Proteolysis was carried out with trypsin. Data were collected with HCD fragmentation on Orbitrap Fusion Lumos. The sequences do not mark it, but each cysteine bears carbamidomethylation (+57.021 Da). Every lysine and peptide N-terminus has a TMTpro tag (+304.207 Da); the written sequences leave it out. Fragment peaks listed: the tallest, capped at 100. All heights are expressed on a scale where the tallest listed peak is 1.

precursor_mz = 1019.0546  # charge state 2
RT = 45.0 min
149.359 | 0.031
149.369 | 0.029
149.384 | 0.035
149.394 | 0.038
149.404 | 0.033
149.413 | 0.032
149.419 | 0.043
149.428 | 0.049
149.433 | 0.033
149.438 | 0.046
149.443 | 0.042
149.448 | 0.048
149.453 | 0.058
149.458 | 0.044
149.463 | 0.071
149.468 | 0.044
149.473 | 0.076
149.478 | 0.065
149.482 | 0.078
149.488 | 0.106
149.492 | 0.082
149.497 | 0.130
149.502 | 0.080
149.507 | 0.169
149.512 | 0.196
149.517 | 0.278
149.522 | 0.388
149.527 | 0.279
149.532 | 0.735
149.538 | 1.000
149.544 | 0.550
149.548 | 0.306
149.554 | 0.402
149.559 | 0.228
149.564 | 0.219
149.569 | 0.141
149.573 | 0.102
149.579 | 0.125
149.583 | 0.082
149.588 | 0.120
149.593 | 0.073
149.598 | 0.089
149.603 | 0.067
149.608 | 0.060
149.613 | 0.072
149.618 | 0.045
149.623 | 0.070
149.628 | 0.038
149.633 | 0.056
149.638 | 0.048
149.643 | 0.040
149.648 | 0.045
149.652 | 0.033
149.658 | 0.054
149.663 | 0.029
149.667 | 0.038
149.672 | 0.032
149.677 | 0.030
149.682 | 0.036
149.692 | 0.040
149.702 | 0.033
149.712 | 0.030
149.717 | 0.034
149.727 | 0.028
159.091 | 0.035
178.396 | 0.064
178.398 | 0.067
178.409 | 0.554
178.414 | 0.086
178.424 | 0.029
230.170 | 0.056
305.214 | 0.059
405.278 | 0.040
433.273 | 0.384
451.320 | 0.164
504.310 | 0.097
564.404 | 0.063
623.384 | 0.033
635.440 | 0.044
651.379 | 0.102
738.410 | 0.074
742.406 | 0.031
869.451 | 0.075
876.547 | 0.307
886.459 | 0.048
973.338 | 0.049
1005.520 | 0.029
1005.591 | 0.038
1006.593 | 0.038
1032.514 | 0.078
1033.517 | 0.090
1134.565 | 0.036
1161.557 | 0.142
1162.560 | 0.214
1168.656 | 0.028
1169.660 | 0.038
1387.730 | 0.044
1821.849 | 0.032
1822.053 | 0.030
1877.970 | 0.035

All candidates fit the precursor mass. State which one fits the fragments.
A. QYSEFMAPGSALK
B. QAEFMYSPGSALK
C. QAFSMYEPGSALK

Pick C, QAFSMYEPGSALK. Matched b and y ion counts: 6 for A, 7 for B and 13 for C.

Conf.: almost certain, 99%
Explained peaks:
  305.214 whole tag
  405.278 a1
  433.273 b1
  451.320 y1
  504.310 b2
  564.404 y2
  623.384 a3
  635.440 y3
  651.379 b3
  738.410 b4
  869.451 b5
  876.547 y6
  1005.591 y7
  1006.593 y7 13C
  1032.514 b6
  1033.517 b6 13C
  1161.557 b7
  1168.656 y8
  1169.660 y8 13C